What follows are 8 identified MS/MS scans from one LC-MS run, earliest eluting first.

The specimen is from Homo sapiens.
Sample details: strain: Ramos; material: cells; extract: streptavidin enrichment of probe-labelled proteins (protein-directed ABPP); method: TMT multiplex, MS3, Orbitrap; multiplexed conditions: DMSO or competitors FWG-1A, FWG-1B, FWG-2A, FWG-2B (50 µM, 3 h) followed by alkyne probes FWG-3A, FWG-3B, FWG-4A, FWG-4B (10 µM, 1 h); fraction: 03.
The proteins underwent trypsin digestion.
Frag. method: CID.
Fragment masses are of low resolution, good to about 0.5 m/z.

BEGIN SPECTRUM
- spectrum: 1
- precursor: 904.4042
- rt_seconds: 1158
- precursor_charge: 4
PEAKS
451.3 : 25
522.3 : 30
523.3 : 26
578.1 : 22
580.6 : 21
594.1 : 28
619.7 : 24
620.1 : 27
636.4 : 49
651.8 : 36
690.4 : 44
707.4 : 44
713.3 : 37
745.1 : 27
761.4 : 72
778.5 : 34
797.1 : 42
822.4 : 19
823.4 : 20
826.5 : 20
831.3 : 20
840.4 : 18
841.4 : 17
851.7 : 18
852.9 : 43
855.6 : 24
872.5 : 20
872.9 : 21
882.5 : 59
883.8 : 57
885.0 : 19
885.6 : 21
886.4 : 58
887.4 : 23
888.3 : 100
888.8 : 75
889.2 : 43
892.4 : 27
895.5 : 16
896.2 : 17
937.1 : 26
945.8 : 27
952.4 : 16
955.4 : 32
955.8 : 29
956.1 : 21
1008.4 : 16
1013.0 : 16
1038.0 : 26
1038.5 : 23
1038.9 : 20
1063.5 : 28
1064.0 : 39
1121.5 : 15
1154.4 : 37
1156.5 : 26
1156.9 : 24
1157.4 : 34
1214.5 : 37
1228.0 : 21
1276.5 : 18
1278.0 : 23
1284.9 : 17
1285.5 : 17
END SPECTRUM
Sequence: [TMTpro]-QAGEAHM[Oxidation]AADGETN[Deamidated]GSC[Carbamidomethyl]ENSDASSHANAAK[TMTpro] selected as M+1
Conf.: 85%
Not ruled out: another sequence or form, probability 15%
Elemental formula: C130[13C]14H227N41[15N]4O59S2; Protein's organism: Homo sapiens; Observed mass: 3613.588 Da (M+1 peak); Residues the ladder does not order: Q1-E4, H6-M7, A8-D10, G11-E12, G15-D21, A22-H25, N27-A28
Peak identities: 761.4 b5, 707.4 y4, 690.4 b4, 852.9 b14^2, 651.8 b10^2, 778.5 y5, 955.4 y16^2, 522.3 y2, 1063.5 y18^2, 745.1 b12^2, 1156.5 y20^2, 451.3 y1, 1228.0 b21^2, 872.5 b15-H2O^2, 1284.9 y23^2, 1013.0 y17^2

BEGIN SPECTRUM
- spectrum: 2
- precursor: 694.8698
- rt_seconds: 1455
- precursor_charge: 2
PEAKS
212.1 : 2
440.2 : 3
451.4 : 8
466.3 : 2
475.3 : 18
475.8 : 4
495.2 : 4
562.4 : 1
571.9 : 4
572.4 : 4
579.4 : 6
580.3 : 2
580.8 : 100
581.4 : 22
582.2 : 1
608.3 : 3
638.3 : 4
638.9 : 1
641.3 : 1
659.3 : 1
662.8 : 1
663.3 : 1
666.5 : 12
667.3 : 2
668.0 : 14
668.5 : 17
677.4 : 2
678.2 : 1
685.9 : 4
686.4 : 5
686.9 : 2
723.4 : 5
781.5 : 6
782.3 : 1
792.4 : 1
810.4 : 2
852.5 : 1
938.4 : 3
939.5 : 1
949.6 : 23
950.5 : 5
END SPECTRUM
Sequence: IDPNPADSQK[TMTpro]
Conf.: 99%
Elemental formula: C53[13C]7H98N14[15N]2O21; Protein's organism: Homo sapiens; Observed mass: 1387.725 Da; Residues the ladder does not order: P3-N4, P5-A6
Peak identities: 580.8 y8^2, 949.6 y6, 475.3 y6^2, 666.5 y3, 451.4 y1, 579.4 y2, 781.5 y4, 950.5 y6 M+1, 723.4 b7, 638.3 y9^2, 571.9 y8-H2O^2, 685.9 precursor-H2O^2, 938.4 b9, 440.2 b4, 608.3 b6, 810.4 b8, 212.1 b2-NH3, 667.3 y3 M+1, 580.3 y2 M+1, 939.5 b9 M+1, 782.3 y4 M+1, 792.4 b8-H2O

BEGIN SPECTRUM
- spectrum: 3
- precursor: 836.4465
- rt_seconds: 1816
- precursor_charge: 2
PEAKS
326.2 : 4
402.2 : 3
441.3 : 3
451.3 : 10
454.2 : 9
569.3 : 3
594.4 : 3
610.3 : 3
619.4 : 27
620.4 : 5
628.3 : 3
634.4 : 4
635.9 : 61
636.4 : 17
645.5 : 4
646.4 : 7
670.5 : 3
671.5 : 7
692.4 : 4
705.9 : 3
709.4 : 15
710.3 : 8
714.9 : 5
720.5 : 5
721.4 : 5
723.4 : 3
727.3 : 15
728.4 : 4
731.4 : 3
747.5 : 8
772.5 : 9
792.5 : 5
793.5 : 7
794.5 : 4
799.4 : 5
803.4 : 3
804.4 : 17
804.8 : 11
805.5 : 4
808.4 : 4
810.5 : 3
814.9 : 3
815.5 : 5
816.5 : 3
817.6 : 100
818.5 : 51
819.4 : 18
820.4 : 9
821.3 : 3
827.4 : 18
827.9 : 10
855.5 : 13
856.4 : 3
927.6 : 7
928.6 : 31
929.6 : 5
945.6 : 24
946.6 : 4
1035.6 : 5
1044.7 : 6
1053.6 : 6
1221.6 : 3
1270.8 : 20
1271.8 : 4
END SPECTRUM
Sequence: DQGTPEVQPTPAK[TMTpro]
Conf.: 99%
Elemental formula: C66[13C]7H119N17[15N]2O25; Protein's organism: Homo sapiens; Observed mass: 1670.878 Da; Residues the ladder does not order: D1-Q2, G3-T4, P5-E6, P11-A12
Peak identities: 817.6 y5, 635.9 y9^2, 818.5 y5 M+1, 928.6 y6-NH3, 619.4 y3, 945.6 y6, 1270.8 y9, 727.3 b7, 709.4 b7-H2O, 855.5 b8, 451.3 y1, 927.6 y6-H2O, 1044.7 y7, 1053.6 b10, 714.9 y11^2, 929.6 y6-NH3 M+1, 1035.6 b10-H2O, 720.5 y4, 620.4 y3 M+1, 1271.8 y9 M+1, 728.4 b7 M+1, 946.6 y6 M+1, 628.3 b6, 610.3 b6-H2O, 1221.6 b12, 856.4 b8 M+1, 402.2 b4

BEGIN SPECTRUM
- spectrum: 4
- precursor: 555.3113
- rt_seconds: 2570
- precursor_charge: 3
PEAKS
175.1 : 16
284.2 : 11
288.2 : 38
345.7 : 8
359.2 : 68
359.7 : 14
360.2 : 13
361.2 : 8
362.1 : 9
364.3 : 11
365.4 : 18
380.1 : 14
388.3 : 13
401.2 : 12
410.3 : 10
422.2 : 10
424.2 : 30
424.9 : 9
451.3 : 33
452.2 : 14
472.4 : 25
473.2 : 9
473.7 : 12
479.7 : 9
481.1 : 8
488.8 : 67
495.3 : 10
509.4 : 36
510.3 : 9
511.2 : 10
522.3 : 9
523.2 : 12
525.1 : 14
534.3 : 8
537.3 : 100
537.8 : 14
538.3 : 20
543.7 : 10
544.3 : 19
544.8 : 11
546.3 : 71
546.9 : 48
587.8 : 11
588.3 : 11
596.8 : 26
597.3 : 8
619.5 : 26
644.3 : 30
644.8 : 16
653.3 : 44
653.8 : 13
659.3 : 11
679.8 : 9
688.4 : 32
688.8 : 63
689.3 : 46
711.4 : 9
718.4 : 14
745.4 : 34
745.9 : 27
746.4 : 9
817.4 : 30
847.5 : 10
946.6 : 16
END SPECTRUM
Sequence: K[TMTpro]ADVEEESLALR
Conf.: 90%
Elemental formula: C65[13C]7H123N17[15N]2O25; Protein's organism: Homo sapiens; Observed mass: 1662.912 Da; Residues the ladder does not order: K1-D3, E7-S8
Peak identities: 359.2 y3, 488.8 b6^2, 688.8 b10^2, 653.3 b9^2, 288.2 y2, 745.4 b11^2, 688.4 y6, 424.2 b5^2, 817.4 y7, 619.5 b3, 596.8 b8^2, 472.4 y4, 175.1 y1, 946.6 y8, 718.4 b4, 359.7 b4^2, 523.2 y9^2, 473.7 y8^2, 847.5 b5, 473.2 y4 M+1

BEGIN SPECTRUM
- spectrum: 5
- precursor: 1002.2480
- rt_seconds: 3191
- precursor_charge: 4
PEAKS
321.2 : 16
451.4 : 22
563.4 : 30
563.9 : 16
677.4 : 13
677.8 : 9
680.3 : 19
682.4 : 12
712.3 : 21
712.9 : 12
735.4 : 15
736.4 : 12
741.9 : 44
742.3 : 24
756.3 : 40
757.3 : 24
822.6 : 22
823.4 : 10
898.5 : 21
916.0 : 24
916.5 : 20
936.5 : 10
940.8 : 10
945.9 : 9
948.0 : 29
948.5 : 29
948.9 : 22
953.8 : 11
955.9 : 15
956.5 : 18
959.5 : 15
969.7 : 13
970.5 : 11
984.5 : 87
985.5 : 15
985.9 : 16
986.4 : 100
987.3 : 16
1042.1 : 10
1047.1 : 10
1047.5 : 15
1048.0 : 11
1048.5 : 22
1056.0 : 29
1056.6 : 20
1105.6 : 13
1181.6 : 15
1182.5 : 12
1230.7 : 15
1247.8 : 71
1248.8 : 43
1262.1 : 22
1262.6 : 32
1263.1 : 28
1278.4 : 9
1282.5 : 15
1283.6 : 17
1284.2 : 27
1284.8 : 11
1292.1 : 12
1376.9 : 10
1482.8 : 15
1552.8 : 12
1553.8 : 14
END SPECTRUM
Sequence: [TMTpro]-SK[TMTpro]EGDVEEPTDDSLPTTGDAGGREPM[Oxidation]EEK[TMTpro] selected as M+1
Conf.: 90%
Elemental formula: C148[13C]21H273N37[15N]6O65S; Protein's organism: Homo sapiens; Observed mass: 4004.963 Da (M+1 peak); Residues the ladder does not order: S1-E8, P9-D11, S13-L14, P15-D19, A20-E28
Peak identities: 741.9 b8^2, 563.4 b5^2 or y2-NH3, 948.0 y15^2, 1056.0 b14^2, 1048.5 y17^2, 1262.1 y21^2, 451.4 y1, 712.3 y10^2, 898.5 b11^2, 955.9 b12^2, 1482.8 b8, 1105.6 y18^2, 1292.1 b19^2, 936.5 y5-NH3 or b3-NH3, 1047.1 b14-H2O^2

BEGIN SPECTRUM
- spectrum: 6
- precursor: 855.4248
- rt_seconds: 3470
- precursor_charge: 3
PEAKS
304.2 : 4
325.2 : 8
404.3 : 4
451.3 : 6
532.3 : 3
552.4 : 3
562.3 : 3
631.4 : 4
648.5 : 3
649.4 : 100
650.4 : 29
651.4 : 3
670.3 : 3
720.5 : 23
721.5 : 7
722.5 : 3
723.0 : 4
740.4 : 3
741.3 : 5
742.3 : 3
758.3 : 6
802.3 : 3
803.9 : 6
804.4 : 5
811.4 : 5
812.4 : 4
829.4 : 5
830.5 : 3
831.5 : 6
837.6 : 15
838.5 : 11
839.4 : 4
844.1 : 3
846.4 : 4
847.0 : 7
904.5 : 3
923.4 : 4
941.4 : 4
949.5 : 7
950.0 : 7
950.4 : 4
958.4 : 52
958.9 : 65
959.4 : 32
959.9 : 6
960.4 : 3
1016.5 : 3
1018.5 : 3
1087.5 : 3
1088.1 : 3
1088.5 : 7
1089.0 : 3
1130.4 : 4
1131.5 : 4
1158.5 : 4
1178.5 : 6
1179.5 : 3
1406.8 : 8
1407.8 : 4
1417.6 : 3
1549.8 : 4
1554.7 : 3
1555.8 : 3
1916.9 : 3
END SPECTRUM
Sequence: NTSSPEAAAEGDSTVEGLQAPTK[TMTpro]
Conf.: 99%
Elemental formula: C100[13C]7H175N27[15N]2O43; Protein's organism: Homo sapiens; Observed mass: 2563.253 Da; Residues the ladder does not order: N1-S4, P5-A8, S13-V15, L18-Q19
Peak identities: 649.4 y3, 958.4 b10 or b20^2, 650.4 y3 M+1, 720.5 y4, 325.2 y3^2, 721.5 y4 M+1, 949.5 b20-H2O^2, 831.5 y5-NH3, 803.9 y13^2, 758.3 b8, 451.3 y1, 829.4 b9, 811.4 b9-H2O, 741.3 b8-NH3, 1130.4 b12, 631.4 y3-H2O, 1549.8 y12, 941.4 b10-NH3, 552.4 y2, 802.3 b17^2, 740.4 b8-H2O, 1417.6 b15, 1018.5 y7, 1088.1 y19^2, 670.3 b7-NH3

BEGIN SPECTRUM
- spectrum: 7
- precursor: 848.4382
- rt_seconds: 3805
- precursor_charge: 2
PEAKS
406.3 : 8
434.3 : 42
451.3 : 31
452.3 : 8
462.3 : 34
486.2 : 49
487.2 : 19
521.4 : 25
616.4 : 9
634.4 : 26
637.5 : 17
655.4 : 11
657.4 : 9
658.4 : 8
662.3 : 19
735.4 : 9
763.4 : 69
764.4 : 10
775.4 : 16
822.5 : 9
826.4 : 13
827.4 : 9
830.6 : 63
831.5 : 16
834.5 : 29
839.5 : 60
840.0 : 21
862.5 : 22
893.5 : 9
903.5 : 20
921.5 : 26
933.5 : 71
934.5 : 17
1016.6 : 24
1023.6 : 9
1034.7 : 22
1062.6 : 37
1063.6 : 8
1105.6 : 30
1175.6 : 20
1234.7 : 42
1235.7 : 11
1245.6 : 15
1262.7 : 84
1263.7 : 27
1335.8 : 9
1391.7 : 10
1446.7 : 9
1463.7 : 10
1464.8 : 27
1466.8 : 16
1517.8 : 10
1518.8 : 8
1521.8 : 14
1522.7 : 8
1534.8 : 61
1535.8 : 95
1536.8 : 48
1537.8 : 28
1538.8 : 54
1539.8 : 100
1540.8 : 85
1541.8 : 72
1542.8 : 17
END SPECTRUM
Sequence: [TMTpro]-Q[Deamidated]SLEASLAETEGR
Conf.: 99%
Elemental formula: C64[13C]7H119N17[15N]2O28; Protein's organism: Homo sapiens; Observed mass: 1694.862 Da; Residues the ladder does not order: none
Peak identities: 1262.7 y12, 933.5 y9, 763.4 b4, 839.5 precursor-H2O^2, 1234.7 b9, 434.3 b1, 1062.6 y10, 462.3 y4, 1105.6 b8, 834.5 b5, 1263.7 y12 M+1, 1464.8 b11, 921.5 b6, 634.4 b3, 521.4 b2, 1016.6 b7-H2O, 1034.7 b7, 862.5 y8, 1175.6 y11, 903.5 b6-H2O, 662.3 y6, 934.5 y9 M+1, 775.4 y7, 1245.6 y12-NH3, 1521.8 b12, 1235.7 b9 M+1, 764.4 b4 M+1, 1446.7 b11-H2O, 616.4 b3-H2O, 735.4 a4, 1335.8 b10, 893.5 a6, 1063.6 y10 M+1, 1522.7 b12 M+1, 406.3 a1

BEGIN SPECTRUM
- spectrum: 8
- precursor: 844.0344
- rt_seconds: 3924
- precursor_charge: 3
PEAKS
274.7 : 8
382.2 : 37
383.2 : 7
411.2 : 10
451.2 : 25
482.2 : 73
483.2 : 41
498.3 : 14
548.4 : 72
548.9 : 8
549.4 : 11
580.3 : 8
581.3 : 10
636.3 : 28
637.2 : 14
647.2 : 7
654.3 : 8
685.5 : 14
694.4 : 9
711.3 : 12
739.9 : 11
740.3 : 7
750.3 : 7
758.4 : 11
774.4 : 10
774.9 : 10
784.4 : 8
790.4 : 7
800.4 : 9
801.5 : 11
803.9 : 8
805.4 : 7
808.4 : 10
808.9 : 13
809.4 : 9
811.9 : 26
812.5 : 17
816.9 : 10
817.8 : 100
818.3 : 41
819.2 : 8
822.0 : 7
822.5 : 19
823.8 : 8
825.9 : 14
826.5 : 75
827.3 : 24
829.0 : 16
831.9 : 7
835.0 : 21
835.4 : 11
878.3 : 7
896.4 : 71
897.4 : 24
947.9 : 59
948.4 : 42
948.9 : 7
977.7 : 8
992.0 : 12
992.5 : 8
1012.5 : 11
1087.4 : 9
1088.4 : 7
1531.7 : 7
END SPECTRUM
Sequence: VEDYEPYPDDGM[Oxidation]GYGDYPK[TMTpro]
Conf.: 90%
Elemental formula: C107[13C]7H157N21[15N]2O40S; Protein's organism: Homo sapiens; Observed mass: 2529.081 Da; Residues the ladder does not order: V1-Y4, P6-Y7, P8-D10, G11-G15
Peak identities: 817.8 y12^2, 826.5 y4, 548.4 y2, 896.4 b7, 947.9 y14^2, 636.3 b5, 451.2 y1, 897.4 b7 M+1, 827.3 y4 M+1, 637.2 b5 M+1, 808.9 y12-H2O^2, 992.0 b17^2, 711.3 y3, 1012.5 y15^2, 694.4 y3-NH3, 274.7 y2^2, 654.3 y9^2, 878.3 b7-H2O